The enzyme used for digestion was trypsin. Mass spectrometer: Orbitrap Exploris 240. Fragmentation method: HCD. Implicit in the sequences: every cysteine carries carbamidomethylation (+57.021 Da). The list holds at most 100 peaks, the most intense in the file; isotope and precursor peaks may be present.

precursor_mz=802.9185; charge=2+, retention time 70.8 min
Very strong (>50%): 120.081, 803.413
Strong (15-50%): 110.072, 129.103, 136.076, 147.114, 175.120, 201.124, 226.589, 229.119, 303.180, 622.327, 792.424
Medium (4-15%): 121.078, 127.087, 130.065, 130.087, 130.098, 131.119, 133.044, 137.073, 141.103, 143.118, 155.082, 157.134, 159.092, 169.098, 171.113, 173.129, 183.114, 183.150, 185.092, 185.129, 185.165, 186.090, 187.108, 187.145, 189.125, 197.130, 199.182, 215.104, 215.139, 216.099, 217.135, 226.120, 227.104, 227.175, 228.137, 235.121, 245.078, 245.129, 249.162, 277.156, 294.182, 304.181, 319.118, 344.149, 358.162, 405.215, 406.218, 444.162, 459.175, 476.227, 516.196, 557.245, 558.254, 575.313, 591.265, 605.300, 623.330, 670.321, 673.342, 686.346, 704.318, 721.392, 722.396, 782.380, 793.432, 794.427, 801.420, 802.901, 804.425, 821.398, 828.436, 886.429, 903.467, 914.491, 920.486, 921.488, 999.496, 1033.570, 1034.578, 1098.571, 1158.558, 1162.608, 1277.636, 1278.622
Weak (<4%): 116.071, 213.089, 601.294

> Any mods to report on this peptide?
No, nothing to report.

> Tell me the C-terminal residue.
The residue is lysine (K).

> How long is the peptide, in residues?
14 residues in total.

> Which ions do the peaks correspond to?
- 120.081: Imm-F
- 129.103: y1-H2O
- 130.087: y1-NH3
- 147.114: y1
- 201.124: a2
- 229.119: b2
- 277.156: y2-NH3
- 294.182: y2
- 344.149: internal-VDE
- 358.162: internal-DEL
- 405.215: y3-H2O
- 459.175: internal-DVDE
- 605.300: y5-NH3
- 622.327: y5
- 623.330: y5 iso1
- 721.392: y6
- 722.396: y6 iso1
- 792.424: y7
- 793.432: y7 iso1
- 903.467: y8-NH3
- 920.486: y8
- 921.488: y8 iso1
- 1033.570: y9
- 1034.578: y9 iso1
- 1162.608: y10
- 1277.636: y11

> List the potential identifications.
  IDVDELQAVAQEFK (prob. 0.99)